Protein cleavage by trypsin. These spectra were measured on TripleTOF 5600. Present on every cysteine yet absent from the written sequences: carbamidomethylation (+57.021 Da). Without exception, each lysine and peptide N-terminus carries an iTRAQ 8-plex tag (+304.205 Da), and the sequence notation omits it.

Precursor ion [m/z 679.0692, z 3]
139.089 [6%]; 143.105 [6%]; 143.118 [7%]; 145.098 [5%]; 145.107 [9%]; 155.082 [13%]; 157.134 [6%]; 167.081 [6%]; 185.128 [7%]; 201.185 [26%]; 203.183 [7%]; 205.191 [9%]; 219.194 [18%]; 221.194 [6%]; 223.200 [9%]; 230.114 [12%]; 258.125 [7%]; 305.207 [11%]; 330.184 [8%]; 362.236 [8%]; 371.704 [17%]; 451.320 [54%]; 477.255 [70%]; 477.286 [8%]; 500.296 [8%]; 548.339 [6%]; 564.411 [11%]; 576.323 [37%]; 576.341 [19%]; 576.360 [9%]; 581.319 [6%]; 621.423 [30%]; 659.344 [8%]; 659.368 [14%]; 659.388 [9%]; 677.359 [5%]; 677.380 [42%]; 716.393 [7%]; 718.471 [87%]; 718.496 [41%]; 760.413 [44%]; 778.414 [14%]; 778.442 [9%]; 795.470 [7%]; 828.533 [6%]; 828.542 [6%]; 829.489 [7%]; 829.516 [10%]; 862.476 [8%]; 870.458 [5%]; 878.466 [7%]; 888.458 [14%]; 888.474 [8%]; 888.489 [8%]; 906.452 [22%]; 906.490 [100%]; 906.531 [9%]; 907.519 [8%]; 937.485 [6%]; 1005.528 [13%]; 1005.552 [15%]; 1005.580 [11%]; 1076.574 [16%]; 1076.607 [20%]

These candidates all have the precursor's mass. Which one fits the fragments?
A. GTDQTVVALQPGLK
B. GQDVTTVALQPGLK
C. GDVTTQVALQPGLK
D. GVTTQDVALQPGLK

C (GDVTTQVALQPGLK). b and y ion matches: 8 for A, 8 for B, 12 for C and 8 for D.

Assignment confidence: near certain
Assigned peaks: 155.082 = internal PG, 157.134 = internal AL-CO, 185.128 = internal AL, 230.114 = internal TQ, 362.236 = b1, 451.320 = y1, 477.255 = b2, 548.339 = a3, 564.411 = y2, 576.323 = b3, 621.423 = y3, 659.368 = b4-H2O, 677.380 = b4, 718.471 = y4, 760.413 = b5-H2O, 778.414 = b5, 829.516 = y5-NH3, 888.474 = b6-H2O, 906.490 = b6, 1005.552 = b7, 1076.574 = b8